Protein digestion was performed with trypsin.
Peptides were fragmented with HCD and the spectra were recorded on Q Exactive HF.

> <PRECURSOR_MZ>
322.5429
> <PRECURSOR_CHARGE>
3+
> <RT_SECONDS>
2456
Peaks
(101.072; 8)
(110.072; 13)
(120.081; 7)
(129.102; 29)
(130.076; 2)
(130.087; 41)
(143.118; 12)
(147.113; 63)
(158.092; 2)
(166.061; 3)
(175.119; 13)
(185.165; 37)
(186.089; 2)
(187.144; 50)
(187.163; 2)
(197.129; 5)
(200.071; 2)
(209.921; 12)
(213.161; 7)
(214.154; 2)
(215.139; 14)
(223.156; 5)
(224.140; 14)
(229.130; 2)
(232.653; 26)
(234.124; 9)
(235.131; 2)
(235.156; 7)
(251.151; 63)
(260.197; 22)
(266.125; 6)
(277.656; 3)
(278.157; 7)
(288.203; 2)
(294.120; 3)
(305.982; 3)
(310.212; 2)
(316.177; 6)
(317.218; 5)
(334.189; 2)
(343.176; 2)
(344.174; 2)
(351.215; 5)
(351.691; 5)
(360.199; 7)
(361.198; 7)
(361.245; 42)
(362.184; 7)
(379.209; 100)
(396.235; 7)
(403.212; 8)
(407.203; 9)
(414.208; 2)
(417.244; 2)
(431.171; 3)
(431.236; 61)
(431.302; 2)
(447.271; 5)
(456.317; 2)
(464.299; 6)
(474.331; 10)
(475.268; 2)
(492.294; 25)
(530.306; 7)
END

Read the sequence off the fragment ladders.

The 3+ precursor at m/z 322.5429 corresponds to a neutral mass of 964.607 Da.

y ions, from the C-terminus, starting at water plus a proton (19.018):
y1 147.113: +128.095 = K
y2 260.197: +113.084 = L/I
y3 361.245: +101.048 = T
y4 474.331: +113.086 = L/I
Difference between MH+ and the last y ion: 491.28 = a stretch that the mass alone does not identify

b ladder, read from the N-terminal end, beginning with a proton (1.007):
b2 251.151: +250.144 = possibly H + L/I
b3 379.209: +128.058 = Q
b4 492.294: +113.085 = L/I

Combined: {250.144}QLLTLK. These steps give only the mass of each gap. Any L could be I.

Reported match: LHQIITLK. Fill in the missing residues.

LH weighs 250.143, for the gap of 250.144.
Total: 964.607 Da calculated, 964.607 Da from the precursor.

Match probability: 0.99
Fragment annotation: 379.209 b3, 251.151 b2, 147.113 y1, 187.144 internal IT-CO, 361.245 y3, 130.087 y1-NH3, 129.102 y1-H2O, 492.294 b4, 260.197 y2, 215.139 internal IT, 110.072 immonium H, 474.331 y4, 101.072 immonium Q, 361.198 b3-H2O, 362.184 b3-NH3, 266.125 internal HQ, 464.299 a4, 223.156 a2, 197.129 internal IT-H2O, 351.215 a3, 456.317 y4-H2O, 475.268 b4-NH3